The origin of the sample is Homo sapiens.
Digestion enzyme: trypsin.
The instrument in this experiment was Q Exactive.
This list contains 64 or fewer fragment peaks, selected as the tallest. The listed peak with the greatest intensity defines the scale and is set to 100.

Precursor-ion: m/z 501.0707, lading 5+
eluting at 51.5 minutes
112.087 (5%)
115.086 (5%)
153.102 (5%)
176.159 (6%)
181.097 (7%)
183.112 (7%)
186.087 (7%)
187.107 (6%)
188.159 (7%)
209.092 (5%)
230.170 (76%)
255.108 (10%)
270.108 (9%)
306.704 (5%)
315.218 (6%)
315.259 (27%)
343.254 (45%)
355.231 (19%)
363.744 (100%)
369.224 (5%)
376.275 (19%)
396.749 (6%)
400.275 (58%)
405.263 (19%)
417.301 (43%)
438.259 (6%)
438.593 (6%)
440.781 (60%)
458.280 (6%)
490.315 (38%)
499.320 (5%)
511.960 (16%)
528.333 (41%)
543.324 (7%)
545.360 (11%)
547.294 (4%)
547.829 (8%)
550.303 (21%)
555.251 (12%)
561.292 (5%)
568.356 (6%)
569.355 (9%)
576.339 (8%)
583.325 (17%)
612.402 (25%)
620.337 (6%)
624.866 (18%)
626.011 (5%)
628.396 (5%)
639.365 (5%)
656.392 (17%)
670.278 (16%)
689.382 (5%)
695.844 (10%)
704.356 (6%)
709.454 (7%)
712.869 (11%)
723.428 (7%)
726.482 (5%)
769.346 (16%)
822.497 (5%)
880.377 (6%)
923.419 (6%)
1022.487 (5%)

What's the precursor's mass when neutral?
The calculation (m/z − 1.00728) × 5 returns 2500.317 Da.

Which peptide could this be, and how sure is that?
(+229.16)-IGQQVDREPGDVAT(+79.97)PPRK(+229.16)
How sure: firm, 99%

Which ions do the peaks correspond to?
363.744 y4²⁺, 230.170 cleaved tag, 440.781 y6-H3PO4²⁺, 400.275 b2, 343.254 b1, 528.333 b3, 490.315 y7-H3PO4²⁺, 315.259 a1, 612.402 y3-NH3, 376.275 y1, 355.231 y4-NH3²⁺, 405.263 y5-H3PO4²⁺, 624.866 y10-H3PO4²⁺, 656.392 b4, 712.869 b11²⁺, 270.108 PGD internal, 576.339 y9-H3PO4²⁺, 547.829 y8-H3PO4²⁺, 709.454 y4-NH3, 186.087 GQ internal, 315.218 y3²⁺, 704.356 b11-NH3²⁺, 628.396 a4, 306.704 y3-NH3²⁺, 639.365 b4-NH3, 689.382 y11-H3PO4²⁺, 112.087 immonium R-NH3, 726.482 y4

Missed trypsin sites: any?
n = 2; after R7 and R17.

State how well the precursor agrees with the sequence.
Expected m/z 501.0714; deviation -1.3 ppm.

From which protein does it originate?
Origin recognition complex subunit 6 (ORC6, Q9Y5N6), residues 182 to 199.

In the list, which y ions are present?
y1, y3 and y4.